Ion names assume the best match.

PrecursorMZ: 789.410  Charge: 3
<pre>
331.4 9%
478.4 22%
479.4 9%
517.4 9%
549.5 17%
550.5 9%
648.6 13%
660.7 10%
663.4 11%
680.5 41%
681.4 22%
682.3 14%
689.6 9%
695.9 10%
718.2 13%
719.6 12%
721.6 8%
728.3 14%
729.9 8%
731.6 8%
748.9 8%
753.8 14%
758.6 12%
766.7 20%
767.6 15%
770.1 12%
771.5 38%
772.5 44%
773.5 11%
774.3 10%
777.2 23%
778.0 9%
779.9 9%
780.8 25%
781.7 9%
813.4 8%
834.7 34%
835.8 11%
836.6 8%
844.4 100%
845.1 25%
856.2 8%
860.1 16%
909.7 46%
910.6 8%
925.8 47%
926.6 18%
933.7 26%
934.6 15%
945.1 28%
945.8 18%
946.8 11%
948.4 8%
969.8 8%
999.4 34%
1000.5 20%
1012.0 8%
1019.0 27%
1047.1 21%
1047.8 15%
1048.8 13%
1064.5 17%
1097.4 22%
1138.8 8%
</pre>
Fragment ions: 331.4 is y3; 478.4 is y4; 479.4 is y4+i; 517.4 is b5; 549.5 is y5; 648.6 is y6; 680.5 is b6; 681.4 is b6+i; 719.6 is y7; 834.7 is y8; 835.8 is y8+i; 844.4 is y16^2; 860.1 is b16^2; 909.7 is b17^2; 925.8 is y17^2; 933.7 is y9; 934.6 is y9+i; 945.1 is b18^2; 999.4 is y18^2; 1019.0 is b19^2; 1064.5 is b10
Proposed peptides:
- AAQVFYPASEQQIVDAVAFGVR | 0.99
Modifications: none | Formula: C108H164N28O32 | Calculated monoisotopic mass: 2365.2066 Da | Bonds covered: 11 of 21

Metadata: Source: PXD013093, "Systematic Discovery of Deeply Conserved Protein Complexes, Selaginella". The sample derives from Selaginella moellendorffii. Sample conditions: run type: fraction series; material: green tissue; extract: native protein extract, size exclusion chromatography; fraction: SEC fraction 30. Proteins were digested with trypsin. Instrument: Orbitrap Fusion Lumos. Low-resolution MS/MS; allow 0.5 m/z on fragment masses.